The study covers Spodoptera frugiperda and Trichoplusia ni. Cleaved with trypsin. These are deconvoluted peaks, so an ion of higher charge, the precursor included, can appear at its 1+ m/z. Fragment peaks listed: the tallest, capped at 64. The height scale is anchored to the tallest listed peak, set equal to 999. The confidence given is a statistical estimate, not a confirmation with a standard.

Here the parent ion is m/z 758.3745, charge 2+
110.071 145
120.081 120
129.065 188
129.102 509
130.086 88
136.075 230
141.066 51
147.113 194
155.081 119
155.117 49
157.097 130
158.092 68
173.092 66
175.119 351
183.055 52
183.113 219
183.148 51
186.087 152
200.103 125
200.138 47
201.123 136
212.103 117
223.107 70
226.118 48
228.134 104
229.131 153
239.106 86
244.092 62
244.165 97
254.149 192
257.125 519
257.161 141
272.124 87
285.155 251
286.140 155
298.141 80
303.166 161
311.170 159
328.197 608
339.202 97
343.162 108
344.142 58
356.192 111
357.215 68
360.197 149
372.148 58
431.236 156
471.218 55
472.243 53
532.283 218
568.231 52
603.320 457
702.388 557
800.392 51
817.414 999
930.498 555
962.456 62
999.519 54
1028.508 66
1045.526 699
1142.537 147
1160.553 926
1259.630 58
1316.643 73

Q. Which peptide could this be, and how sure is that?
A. AGAGVDN(deam)IDVATAGQR (confident, 99%)

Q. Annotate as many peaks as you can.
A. 817.414 y8; 1160.553 y11; 1045.526 y10; 328.197 a5; 702.388 y7; 930.498 y9; 257.125 b4; 129.102 int(GV-CO); 603.320 y6; 175.119 y1; 285.155 int(GAGV); 532.283 y5; 129.065 b2; 431.236 y4; 286.140 int(DVA); 229.131 a4; 186.087 int(GQ); 360.197 y3; 1142.537 y11-H2O; 157.097 int(GV); 200.103 b3; 155.081 int(AT-H2O); 356.192 b5; 343.162 int(AGVD); 228.134 int(AGV); 272.124 int(GVD); 1316.643 y13; 158.092 y1-NH3; 1028.508 y10-NH3; 173.092 int(AT); 344.142 int(DN(deam)I); 1259.630 y12; 471.218 b6; 568.231 b7-H2O; 800.392 y8-NH3

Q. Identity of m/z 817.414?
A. mz=817.414; ion=y8; description=the last 8 residues (DVATAGQR), charge 1+

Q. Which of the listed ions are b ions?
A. b2, b3, b4, b5 and b6.